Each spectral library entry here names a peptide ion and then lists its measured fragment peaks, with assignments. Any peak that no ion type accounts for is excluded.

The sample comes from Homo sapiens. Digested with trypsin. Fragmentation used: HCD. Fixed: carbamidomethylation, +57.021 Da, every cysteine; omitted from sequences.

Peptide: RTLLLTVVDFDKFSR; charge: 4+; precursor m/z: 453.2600
120.081 | 1362 (imm. F)
171.149 | 1240 (internal-VV-CO)
173.129 | 4357 (internal-TV-CO)
175.118 | 461 (y1)
187.108 | 327 (internal-VD-CO)
199.144 | 475 (internal-VV)
201.124 | 1734 (internal-TV)
215.102 | 576 (internal-VD)
235.107 | 750 (internal-FS)
258.156 | 809 (b2)
262.152 | 690 (y2)
343.245 | 1510 (a3)
371.240 | 4279 (b3)
400.209 | 1846 (y6^2)
409.219 | 2141 (y3)
448.761 | 718 (prec-H2O^4)
449.008 | 398 (prec-NH3^4)
456.329 | 3615 (a4)
457.723 | 1909 (y7^2)
484.324 | 9999 (b4)
507.257 | 4316 (y8^2)
537.314 | 2693 (y4)
556.792 | 1987 (y9^2)
569.415 | 1413 (a5)
597.410 | 3222 (b5)
607.314 | 2417 (y10^2)
652.342 | 1793 (y5)
654.851 | 380 (y11-H2O^2)
680.451 | 883 (b6-H2O)
698.453 | 753 (b6)
799.410 | 2470 (y6)
914.438 | 4345 (y7)
1013.504 | 2541 (y8)
ID confidence: 99%

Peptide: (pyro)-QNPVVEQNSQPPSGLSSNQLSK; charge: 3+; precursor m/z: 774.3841
234.145 | 663 (y2)
243.108 | 345 (internal-QN)
323.135 | 1345 (b3)
330.140 | 446 (internal-QNS)
394.209 | 2012 (a4)
422.203 | 4672 (b4)
458.201 | 511 (internal-QNSQ)
493.277 | 517 (a5)
521.272 | 2273 (b5)
559.301 | 734 (y11^2)
598.820 | 426 (y12-H2O^2)
607.822 | 9999 (y12^2)
650.315 | 477 (b6)
763.394 | 918 (y7)
892.416 | 345 (b8)
933.497 | 380 (y9)
979.448 | 349 (b9)
1020.537 | 559 (y10)
1117.584 | 1664 (y11)
1214.637 | 5058 (y12)
ID confidence: 99%